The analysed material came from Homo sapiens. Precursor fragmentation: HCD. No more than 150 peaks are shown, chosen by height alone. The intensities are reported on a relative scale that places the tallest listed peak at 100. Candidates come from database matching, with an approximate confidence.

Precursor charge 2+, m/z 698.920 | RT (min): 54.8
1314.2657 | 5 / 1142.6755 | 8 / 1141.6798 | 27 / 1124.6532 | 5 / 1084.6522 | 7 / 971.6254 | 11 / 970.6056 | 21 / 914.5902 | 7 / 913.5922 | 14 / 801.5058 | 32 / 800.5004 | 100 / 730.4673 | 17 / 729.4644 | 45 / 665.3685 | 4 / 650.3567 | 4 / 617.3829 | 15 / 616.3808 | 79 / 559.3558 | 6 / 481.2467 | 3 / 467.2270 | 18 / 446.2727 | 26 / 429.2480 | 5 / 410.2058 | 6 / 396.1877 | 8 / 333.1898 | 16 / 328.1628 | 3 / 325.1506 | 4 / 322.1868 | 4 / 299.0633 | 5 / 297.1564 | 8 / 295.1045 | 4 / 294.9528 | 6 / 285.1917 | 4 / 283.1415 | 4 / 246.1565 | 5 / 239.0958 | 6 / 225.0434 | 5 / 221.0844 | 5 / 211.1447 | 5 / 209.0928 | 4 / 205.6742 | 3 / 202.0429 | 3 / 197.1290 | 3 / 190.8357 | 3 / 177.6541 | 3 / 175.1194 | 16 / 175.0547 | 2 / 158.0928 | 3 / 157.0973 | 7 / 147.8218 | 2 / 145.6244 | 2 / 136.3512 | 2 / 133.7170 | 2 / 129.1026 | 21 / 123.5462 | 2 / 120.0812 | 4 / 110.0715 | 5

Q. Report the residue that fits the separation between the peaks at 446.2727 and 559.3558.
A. Taking the difference yields 113.0831, in agreement with leucine or isoleucine (L/I), residue mass 113.0841.

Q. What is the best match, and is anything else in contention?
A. GVVGNGLALGILSAR, almost certain

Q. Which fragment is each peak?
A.
ion	m/z
a2	129.1026
b2	157.0973
y1-17	158.0928
y1	175.1194
y2	246.1565
VGNG internal	328.1628
y3	333.1898
b5-17	410.2058
y4-17	429.2480
y4	446.2727
b6-17	467.2270
y5	559.3558
y6	616.3808
y6 M+1	617.3829
b8-18	650.3567
y7	729.4644
y7 M+1	730.4673
y8	800.5004
y8 M+1	801.5058
y9	913.5922
y9 M+1	914.5902
y10	970.6056
y11	1084.6522
y12-17	1124.6532
y12	1141.6798
y12 M+1	1142.6755

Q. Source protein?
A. Prostacyclin receptor (PTGIR, P43119), residues 27 to 41.

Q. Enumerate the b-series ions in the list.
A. b2.

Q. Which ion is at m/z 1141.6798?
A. The ion observed at m/z 1141.6798 is y12. It represents the last 12 residues (GNGLALGILSAR), charge 1+.

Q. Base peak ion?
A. For m/z 800.5004, the assignment is y8: the last 8 residues (ALGILSAR), charge 1+.